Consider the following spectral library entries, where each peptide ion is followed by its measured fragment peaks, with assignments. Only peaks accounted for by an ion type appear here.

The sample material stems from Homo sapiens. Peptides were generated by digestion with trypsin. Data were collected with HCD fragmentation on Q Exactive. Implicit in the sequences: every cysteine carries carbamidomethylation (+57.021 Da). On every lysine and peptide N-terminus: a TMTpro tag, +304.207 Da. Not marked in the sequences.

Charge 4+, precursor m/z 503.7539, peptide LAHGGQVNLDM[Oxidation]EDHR
101.071	14	imm Q
102.055	6	imm E
110.072	100	imm H
112.087	4	imm R-NH3
115.050	4	int GG
156.593	5	y2(2+)
158.092	5	y1-NH3
175.119	37	y1
186.087	4	y4(3+)
195.088	3	int HG
243.109	8	int GGQ
294.167	6	y2-H2O
295.151	5	y2-NH3
305.214	13	intact tag
312.177	94	y2
313.700	21	b3(2+)
342.212	21	b4(2+)
370.722	33	b5(2+)
380.168	4	int HGGQ
390.304	7	a1
418.298	30	b1
427.205	7	y3
434.752	79	b6(2+)
461.340	4	a2
484.286	18	b7(2+)
489.336	56	b2
532.795	5	b8-NH3(2+)
538.237	4	y4-H2O
541.308	20	b8(2+)
556.248	10	y4
598.398	5	a3
626.395	11	b3
639.284	18	y5-CH4SO
703.282	6	y5
740.437	5	b5
754.311	17	y6-CH4SO
818.310	4	y6
867.395	4	y7-CH4SO
P(correct): 0.99

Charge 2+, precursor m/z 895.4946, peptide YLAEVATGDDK
300.155	4	int AEV
305.214	45	intact tag
440.283	40	a1
451.320	42	y1
468.278	100	b1
553.368	12	a2
566.346	30	y2
581.362	48	b2
624.404	6	a3
652.398	41	b3
681.373	7	y3
738.395	26	y4
753.446	15	a4
781.442	79	b4
839.444	27	y5
852.514	7	a5
880.510	38	b5
892.463	4	y6-H2O
910.480	25	y6
951.547	24	b6
1009.548	13	y7
1052.597	8	b7
1120.577	3	y8-H2O
1138.585	4	y8
1209.621	7	y9
1224.641	7	b9
1322.711	5	y10
1339.675	10	b10
P(correct): 0.99

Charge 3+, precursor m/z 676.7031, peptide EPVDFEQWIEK
101.071	11	imm Q
102.055	11	imm E
120.081	79	imm F
159.092	100	imm W
169.133	3	int PV-CO
197.128	2	int PV
235.108	13	int DF-CO
240.098	9	int EQ-H2O
249.123	5	int FE-CO
258.108	4	int EQ
263.103	6	int DF
277.118	11	int FE
305.214	12	intact tag
312.155	12	int PVD
392.145	4	int DFE
406.262	8	a1
434.257	77	b1
451.320	42	y1
531.310	10	b2
562.352	11	y2-H2O
580.362	68	y2
588.266	3	int PVDFE
602.383	8	a3
630.378	24	b3
693.446	33	y3
716.325	2	int PVDFEQ
745.405	97	b4
864.477	4	a5
879.524	6	y4
892.473	19	b5
993.521	3	a6
1021.516	18	b6
1121.579	3	a7
1149.574	15	b7
P(correct): 0.99

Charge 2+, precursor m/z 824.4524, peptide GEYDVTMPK
104.053	2	imm M
136.076	5	imm Y
201.123	2	int VT
305.214	20	intact tag
362.236	9	b1
451.320	22	y1
463.284	6	a2
491.279	17	b2
548.373	100	y2
626.346	5	a3
654.342	7	b3
679.413	13	y3
769.369	64	b4
780.461	11	y4
840.441	5	a5
868.437	23	b5
879.530	7	y5
941.490	3	a6
951.474	17	b6-H2O
969.485	30	b6
1072.530	4	a7
1082.515	7	b7-H2O
1100.526	10	b7
P(correct): 0.99